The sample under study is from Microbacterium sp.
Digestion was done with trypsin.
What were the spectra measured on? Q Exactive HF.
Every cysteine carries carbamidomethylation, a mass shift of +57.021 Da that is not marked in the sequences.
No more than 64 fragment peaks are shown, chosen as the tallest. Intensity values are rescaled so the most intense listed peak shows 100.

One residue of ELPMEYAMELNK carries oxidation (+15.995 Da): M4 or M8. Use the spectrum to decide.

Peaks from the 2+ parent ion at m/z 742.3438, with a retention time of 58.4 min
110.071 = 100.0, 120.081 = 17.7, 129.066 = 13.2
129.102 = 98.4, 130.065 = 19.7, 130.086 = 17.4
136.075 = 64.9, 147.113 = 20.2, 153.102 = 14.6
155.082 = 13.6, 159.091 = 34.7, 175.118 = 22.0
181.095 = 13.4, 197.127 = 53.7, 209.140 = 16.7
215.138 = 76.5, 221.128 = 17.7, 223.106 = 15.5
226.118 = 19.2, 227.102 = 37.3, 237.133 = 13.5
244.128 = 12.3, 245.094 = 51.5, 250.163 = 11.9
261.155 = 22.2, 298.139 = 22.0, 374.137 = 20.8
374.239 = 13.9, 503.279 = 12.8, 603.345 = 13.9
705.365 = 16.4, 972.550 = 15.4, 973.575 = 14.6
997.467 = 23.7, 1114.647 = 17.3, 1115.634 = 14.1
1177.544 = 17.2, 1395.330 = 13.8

Fits M4, not M8: y_6 at 705.365 and y_8 at 997.467. The position is M4, as in ELPM(+15.99)EYAMELNK.

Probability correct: 99%
Labelled peaks: [(129.102, "y_1-18"), (130.086, "y_1-17"), (136.075, "imm. Y"), (147.113, "y_1"), (215.138, "a_2"), (244.128, "y_2-17"), (261.155, "y_2"), (374.137, "int PM(+15.99)E"), (374.239, "y_3"), (503.279, "y_4"), (705.365, "y_6"), (997.467, "y_8")]